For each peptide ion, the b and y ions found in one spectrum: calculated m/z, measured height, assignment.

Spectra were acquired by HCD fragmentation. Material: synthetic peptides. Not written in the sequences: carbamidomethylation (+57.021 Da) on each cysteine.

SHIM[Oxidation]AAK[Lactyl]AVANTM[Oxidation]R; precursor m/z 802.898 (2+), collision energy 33
[175.119, 46] (y1+); [225.098, 999] (b2+); [338.182, 504] (b3+); [423.202, 24] (y3+); [485.218, 119] (b4+); [537.245, 34] (y4+); [556.255, 110] (b5+); [608.282, 77] (y5+); [627.292, 91] (b6+); [707.350, 68] (y6+)
[759.382, 44] (y13++); [778.388, 131] (y7+); [827.408, 58] (b7+); [898.445, 57] (b8+); [978.504, 105] (y8+); [997.514, 58] (b9+); [1049.541, 116] (y9+); [1068.551, 23] (b10+); [1120.578, 134] (y10+); [1267.613, 91] (y11+)
[1380.697, 83] (y12+)

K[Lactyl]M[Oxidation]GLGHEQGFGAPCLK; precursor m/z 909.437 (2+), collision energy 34
[147.113, 999] (y1+); [260.197, 329] (y2+); [405.180, 169] (b3+); [1300.610, 366] (y12+); [1301.594, 807] (b12+)

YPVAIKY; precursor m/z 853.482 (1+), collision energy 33
[261.123, 230] (b2+); [310.176, 340] (y2+); [360.192, 270] (b3+); [423.260, 80] (y3+); [431.229, 999] (b4+); [494.297, 130] (y4+); [544.313, 300] (b5+); [593.366, 20] (y5+); [672.408, 130] (b6+); [690.419, 120] (y6+)

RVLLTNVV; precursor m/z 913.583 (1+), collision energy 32
[256.177, 426] (b2+); [369.261, 426] (b3+); [432.245, 132] (y4+); [482.345, 411] (b4+); [583.393, 514] (b5+); [697.436, 999] (b6+); [796.504, 691] (b7+)

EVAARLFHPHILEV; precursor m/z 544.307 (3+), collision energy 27
[118.086, 609] (y1+); [229.118, 819] (b2+); [247.129, 120] (y2+); [300.155, 999] (b3+); [360.213, 40] (y3+); [462.756, 70] (b8++); [579.812, 450] (b10++); [636.354, 549] (b11++); [666.383, 40] (y11++); [692.896, 619] (b12++)
[701.901, 410] (y12++); [707.409, 80] (y6+); [751.436, 50] (y13++); [757.417, 929] (b13++); [924.505, 180] (b8+)

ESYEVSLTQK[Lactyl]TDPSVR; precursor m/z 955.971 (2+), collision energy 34
[175.119, 140] (y1+); [217.082, 44] (b2+); [361.219, 13] (y3+); [380.145, 114] (b3+); [458.272, 999] (y4+); [509.188, 81] (b4+); [573.299, 51] (y5+); [674.347, 100] (y6+); [874.463, 105] (y7+); [1002.521, 115] (y8+)
[1103.569, 312] (y9+); [1216.653, 125] (y10+); [1303.685, 463] (y11+); [1402.754, 118] (y12+); [1531.796, 50] (y13+)

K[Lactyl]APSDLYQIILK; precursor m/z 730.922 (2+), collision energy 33
[147.113, 158] (y1+); [260.197, 149] (y2+); [272.160, 341] (b2+); [369.213, 43] (b3+); [373.281, 91] (y3+); [424.213, 15] (b7++); [456.245, 9] (b4+); [486.365, 108] (y4+); [595.345, 373] (y10++); [614.424, 113] (y5+)
[630.864, 23] (y11++); [684.356, 35] (b6+); [777.487, 225] (y6+); [890.571, 129] (y7+); [975.478, 19] (b8+); [1005.598, 224] (y8+); [1092.630, 370] (y9+); [1189.683, 999] (y10+); [1260.720, 82] (y11+)

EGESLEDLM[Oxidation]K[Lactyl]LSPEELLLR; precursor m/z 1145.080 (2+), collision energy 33
[175.119, 227] (y1+); [187.071, 56] (b2+); [288.203, 91] (y2+); [316.114, 63] (b3+); [401.287, 86] (y3+); [514.371, 98] (y4+); [643.414, 77] (y5+); [869.509, 677] (y7+); [956.541, 999] (y8+); [1069.625, 541] (y9+)
[1269.741, 397] (y10+); [1416.777, 136] (y11+); [1644.888, 144] (y13+)